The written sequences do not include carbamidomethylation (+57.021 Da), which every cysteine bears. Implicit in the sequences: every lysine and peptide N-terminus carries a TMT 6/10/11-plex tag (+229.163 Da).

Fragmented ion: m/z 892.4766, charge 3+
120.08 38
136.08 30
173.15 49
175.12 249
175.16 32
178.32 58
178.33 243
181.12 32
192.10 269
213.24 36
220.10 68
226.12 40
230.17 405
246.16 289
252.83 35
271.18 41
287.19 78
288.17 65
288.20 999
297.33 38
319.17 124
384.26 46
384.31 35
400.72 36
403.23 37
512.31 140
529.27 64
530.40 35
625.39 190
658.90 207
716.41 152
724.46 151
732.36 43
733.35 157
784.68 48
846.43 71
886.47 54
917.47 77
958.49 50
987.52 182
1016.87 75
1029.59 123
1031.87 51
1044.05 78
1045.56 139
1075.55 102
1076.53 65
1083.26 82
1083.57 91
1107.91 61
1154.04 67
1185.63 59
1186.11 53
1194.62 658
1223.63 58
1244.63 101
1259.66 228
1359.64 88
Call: GPQLVCTGSDDGTVKLWDIR [99%]
Molecular formula: C111[13C]8H193N29[15N]2O36S
Mass error: -2.8 ppm
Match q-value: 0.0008
Protein's organism: Homo sapiens
Precursor neutral mass: 2674.408 Da
Residues whose order the peaks leave open: P2-Q3, C6-D10, G12-K15
Interpreted peaks: y1 = 175.12; y2 = 288.20; y3 = 403.23; y9^2 = 658.90; y10^2 = 716.41; b1 = 287.19; b3 = 512.31; b4 = 625.39; b5 = 724.46; b11 = 1359.64; b15^2 = 987.52; b16^2 = 1044.05; b18^2 = 1194.62; y2-NH3 = 271.18; b18-NH3^2 = 1186.11; prec-H2O^3 = 886.47; internal PQ = 226.12; whole tag = 230.17

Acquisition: The sample was obtained from Homo sapiens. Proteolysis: trypsin. MS instrument: Orbitrap Fusion Lumos | fragmentation: HCD.